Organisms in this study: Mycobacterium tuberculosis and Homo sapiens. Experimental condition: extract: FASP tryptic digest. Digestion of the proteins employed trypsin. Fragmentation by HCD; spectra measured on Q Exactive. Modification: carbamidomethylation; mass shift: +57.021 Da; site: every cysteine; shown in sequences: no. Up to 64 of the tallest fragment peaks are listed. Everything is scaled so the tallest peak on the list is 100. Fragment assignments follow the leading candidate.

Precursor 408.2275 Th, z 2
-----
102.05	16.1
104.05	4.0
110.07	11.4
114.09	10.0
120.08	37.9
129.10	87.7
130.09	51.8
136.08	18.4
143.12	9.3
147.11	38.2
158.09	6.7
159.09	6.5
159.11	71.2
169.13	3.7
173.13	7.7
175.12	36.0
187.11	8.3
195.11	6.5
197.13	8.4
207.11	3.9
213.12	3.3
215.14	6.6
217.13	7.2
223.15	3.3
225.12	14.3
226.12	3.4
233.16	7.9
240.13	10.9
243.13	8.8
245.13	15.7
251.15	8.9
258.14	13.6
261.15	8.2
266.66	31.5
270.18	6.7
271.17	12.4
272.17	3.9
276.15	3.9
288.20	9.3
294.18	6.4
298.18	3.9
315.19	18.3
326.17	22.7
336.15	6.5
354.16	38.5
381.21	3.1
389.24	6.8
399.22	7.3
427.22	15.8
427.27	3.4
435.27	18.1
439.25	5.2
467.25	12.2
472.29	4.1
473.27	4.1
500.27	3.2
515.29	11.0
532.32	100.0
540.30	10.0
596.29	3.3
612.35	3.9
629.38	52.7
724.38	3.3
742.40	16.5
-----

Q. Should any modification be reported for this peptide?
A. No, nothing to report.

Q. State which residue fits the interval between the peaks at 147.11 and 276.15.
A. Taking the difference yields 129.04, in agreement with glutamate (E), residue mass 129.04.

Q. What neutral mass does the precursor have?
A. Applying (m/z − 1.00728) × 2 yields 814.440 Da.

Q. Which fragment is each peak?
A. 102.05 (Imm-E), 129.10 (y1-H2O), 130.09 (y1-NH3), 147.11 (y1), 173.13 (a2), 258.14 (y2-H2O), 270.18 (a3), 276.15 (y2), 298.18 (b3), 389.24 (y3), 399.22 (parent-H2O²⁺), 427.22 (b4), 500.27 (y4-H2O), 540.30 (b5)

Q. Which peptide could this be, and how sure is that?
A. TVPEIEK
Conf.: 95%

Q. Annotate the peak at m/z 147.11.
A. mz=147.11; ion=y1; description=the last residue (K), charge 1+